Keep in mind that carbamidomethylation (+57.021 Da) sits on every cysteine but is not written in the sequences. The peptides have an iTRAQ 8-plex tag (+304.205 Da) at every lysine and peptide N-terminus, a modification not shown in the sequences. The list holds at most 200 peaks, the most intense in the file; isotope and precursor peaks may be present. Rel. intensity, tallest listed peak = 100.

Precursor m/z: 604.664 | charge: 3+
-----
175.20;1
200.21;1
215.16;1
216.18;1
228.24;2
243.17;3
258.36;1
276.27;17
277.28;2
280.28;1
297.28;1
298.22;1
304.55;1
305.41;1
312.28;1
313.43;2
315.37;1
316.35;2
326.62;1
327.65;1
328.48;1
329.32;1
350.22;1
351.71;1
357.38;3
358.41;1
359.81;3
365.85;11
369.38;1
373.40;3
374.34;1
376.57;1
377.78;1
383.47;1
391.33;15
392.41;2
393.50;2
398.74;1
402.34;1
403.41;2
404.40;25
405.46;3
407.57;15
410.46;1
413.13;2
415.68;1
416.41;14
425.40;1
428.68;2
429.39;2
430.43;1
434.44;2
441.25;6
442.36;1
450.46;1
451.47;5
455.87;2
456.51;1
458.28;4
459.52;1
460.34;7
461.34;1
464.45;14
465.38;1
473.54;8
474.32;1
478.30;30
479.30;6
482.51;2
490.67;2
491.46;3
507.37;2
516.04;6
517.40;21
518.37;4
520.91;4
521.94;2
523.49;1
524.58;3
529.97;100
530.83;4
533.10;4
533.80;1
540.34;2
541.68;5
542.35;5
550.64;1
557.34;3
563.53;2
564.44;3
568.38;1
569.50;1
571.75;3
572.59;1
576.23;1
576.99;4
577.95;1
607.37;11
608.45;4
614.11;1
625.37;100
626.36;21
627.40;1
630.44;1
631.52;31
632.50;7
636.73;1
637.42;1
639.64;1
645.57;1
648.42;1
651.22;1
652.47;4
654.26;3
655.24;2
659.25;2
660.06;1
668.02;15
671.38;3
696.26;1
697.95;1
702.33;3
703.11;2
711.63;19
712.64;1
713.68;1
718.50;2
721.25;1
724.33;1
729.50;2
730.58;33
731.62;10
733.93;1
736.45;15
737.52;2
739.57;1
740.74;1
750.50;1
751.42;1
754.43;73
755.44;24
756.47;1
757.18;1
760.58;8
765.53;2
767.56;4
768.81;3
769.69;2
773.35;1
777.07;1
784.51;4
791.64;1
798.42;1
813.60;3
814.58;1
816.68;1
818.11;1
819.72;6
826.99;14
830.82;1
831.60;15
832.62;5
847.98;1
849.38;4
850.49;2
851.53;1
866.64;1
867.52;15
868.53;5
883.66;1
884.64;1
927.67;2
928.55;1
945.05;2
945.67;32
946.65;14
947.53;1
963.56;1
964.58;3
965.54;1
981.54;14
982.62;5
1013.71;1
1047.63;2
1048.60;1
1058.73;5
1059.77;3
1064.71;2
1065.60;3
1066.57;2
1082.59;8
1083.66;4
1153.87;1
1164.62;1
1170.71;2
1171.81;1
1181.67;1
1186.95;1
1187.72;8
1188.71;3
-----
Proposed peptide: VLNVTNLEFSDTR (99%)
PTMs: only the fixed ones | Explained intensity: 71% | Bonds covered: 11 of 12 | Measured neutral mass: 1810.970 Da
Fragment ions:
ion	m/z
y(2)+	276.27
y(3)+	391.33
y(4)+	478.30
y(5)+	625.37
y(6)+	754.43
y(7)+	867.52
y(7)++	434.44
y(8)+	981.54
y(8)++	491.46
y(9)+	1082.59
b(1)+	404.40
b(2)+	517.40
b(3)+	631.52
b(4)+	730.58
b(4)++	365.85
b(5)+	831.60
b(5)++	416.41
b(6)+	945.67
b(7)+	1058.73
b(7)++	529.97
b(8)+	1187.72
b(9)++	668.02
b(10)++	711.63
y(4)-H2O+	460.34
y(5)-H2O+	607.37
y(6)-H2O+	736.45
b(5)-H2O+	813.60
b(6)-H2O++	464.45
y(3)+ iso1	392.41
b(1)+ iso1	405.46
y(4)-H2O+ iso1	461.34
y(4)+ iso1	479.30
b(2)+ iso1	518.37
y(5)+ iso1	626.36
b(3)+ iso1	632.50
b(4)+ iso1	731.62
y(6)-H2O+ iso1	737.52
y(6)+ iso1	755.44
b(5)-H2O+ iso1	814.58
b(5)+ iso1	832.62
y(7)+ iso1	868.53
b(6)+ iso1	946.65
y(8)+ iso1	982.62
b(7)+ iso1	1059.77
y(9)+ iso1	1083.66
b(8)+ iso1	1188.71

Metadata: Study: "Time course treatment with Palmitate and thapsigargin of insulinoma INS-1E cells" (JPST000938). The sample under study is from Rattus rattus. Rat INS-1E insulinoma cells were treated with palmitate or thapsigargin over a time course (0, 4, 16, 24 h) in biological duplicate, each set labelled with iTRAQ 8-plex. The study maps the beta-cell proteome response to lipotoxicity and ER stress. The sample: material: INS-1E insulinoma cells; strain: INS-1E. Cleaved with trypsin. The measurements used LTQ Orbitrap Velos as the mass spectrometer and CID for fragmentation. Fragment tolerance: 0.5 m/z.